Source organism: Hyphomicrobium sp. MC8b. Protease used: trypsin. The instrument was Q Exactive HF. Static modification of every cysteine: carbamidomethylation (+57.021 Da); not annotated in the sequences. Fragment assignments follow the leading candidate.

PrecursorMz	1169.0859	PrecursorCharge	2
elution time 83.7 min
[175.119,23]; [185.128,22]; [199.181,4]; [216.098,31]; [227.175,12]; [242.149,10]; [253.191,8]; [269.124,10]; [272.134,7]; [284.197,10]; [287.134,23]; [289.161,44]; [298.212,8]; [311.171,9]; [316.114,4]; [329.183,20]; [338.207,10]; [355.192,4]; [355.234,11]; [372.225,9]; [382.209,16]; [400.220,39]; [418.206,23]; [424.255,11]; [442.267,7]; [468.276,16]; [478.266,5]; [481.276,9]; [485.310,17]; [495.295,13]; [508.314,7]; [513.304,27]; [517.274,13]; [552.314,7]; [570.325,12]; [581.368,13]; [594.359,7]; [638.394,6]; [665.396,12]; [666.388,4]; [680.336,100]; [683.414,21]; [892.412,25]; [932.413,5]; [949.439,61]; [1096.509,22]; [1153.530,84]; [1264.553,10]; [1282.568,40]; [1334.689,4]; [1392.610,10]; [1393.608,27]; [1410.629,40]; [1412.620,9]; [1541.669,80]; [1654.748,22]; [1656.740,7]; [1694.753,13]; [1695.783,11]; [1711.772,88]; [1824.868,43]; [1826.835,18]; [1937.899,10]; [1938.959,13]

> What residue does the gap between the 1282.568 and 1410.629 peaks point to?
Gap 128.061: glutamine (Q), residue mass 128.059.

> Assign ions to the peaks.
| m/z | ion |
|---|---|
| 175.119 | y(1) +R |
| 289.161 | y(2) +N |
| 418.206 | y(3) +E |
| 517.274 | y(4) +V |
| 680.336 | y(5) +Y |
| 892.412 | y(7) +PD |
| 949.439 | y(8) +G |
| 1096.509 | y(9) +F |
| 1153.530 | y(10) +G |
| 1282.568 | y(11) +E |
| 1410.629 | y(12) +Q |
| 1541.669 | y(13) +M |
| 1654.748 | y(14) +L |
| 1711.772 | y(15) +G |
| 1824.868 | y(16) +L |
| 185.128 | b(2) +IA |
| 400.220 | b(4) +SQ |
| 513.304 | b(5) +L |
| 683.414 | b(7) +LG |
| 272.134 | y(2)-NH3 |
| 932.413 | y(8)-NH3 |
| 1264.553 | y(11)-H2O |
| 1392.610 | y(12)-H2O |
| 1393.608 | y(12)-NH3 |
| 1694.753 | y(15)-NH3 |
| 382.209 | b(4)-H2O |
| 495.295 | b(5)-H2O |
| 665.396 | b(7)-H2O |
| 666.388 | b(7)-NH3 |
| 372.225 | a(4) |
| 485.310 | a(5) |
| 199.181 | int(LL-CO) |
| 216.098 | int(SQ) |
| 227.175 | int(LL) |
| 242.149 | int(QL) |
| 269.124 | int(ASQ-H2O) |
| 284.197 | int(LLG) |
| 287.134 | int(ASQ) |
| 311.171 | int(SQL-H2O) |
| 329.183 | int(SQL) |
| 355.234 | int(QLL) |
| 442.267 | int(SQLL) |

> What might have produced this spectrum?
{"IASQLLGLMQEGFGPDYVENR": 0.99}

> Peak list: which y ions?
y1, y2, y3, y4, y5, y7, y8, y9, y10, y11, y12, y13, y14, y15 and y16.

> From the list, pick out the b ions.
b2, b4, b5 and b7.

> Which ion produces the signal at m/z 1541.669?
The ion y(13) accounts for m/z 1541.669: the last 13 residues (MQEGFGPDYVENR), charge 1+.